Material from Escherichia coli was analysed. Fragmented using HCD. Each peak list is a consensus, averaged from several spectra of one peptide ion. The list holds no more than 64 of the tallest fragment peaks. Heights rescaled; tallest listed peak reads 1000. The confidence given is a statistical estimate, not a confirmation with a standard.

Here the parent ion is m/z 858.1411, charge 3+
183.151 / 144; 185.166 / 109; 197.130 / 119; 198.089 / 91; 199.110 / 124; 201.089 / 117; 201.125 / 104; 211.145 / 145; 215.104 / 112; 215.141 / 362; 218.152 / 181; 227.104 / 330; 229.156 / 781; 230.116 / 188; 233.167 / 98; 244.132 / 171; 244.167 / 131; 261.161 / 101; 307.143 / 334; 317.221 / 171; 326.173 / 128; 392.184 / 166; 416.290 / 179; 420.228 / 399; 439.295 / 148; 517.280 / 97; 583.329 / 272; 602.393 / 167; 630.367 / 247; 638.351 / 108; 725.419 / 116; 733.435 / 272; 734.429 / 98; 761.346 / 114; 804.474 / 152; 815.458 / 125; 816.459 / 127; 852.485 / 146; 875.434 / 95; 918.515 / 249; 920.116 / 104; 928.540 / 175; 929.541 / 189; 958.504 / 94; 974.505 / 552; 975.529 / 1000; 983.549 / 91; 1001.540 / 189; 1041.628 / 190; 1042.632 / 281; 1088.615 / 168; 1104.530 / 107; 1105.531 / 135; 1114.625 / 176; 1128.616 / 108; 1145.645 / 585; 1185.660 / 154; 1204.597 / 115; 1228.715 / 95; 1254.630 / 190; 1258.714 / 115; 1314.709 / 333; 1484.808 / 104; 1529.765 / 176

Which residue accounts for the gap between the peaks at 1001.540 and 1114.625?
Observed difference: 113.085. Matching residue: leucine or isoleucine (L/I). Residue mass: 113.084.

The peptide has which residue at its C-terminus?
Lysine, written K.

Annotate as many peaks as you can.
201.125 is y2-17; 218.152 is y2; 317.221 is y3; 416.290 is y4; 602.393 is y6; 733.435 is y7; 734.429 is y7 iso1; 804.474 is y8; 918.515 is y9; 958.504 is y10-17; 975.529 is y10; 1001.540 is b9; 1088.615 is y11; 1114.625 is b10; 1128.616 is b22^2+; 1145.645 is y12; 1185.660 is b11; 1314.709 is b12; 1484.808 is b14

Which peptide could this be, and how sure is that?
MKLATLDDLLAEIGLGNAMSVVVAK (0.99)

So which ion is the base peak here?
The m/z 975.529 peak is y10, meaning the last 10 residues (GNAMSVVVAK), charge 1+.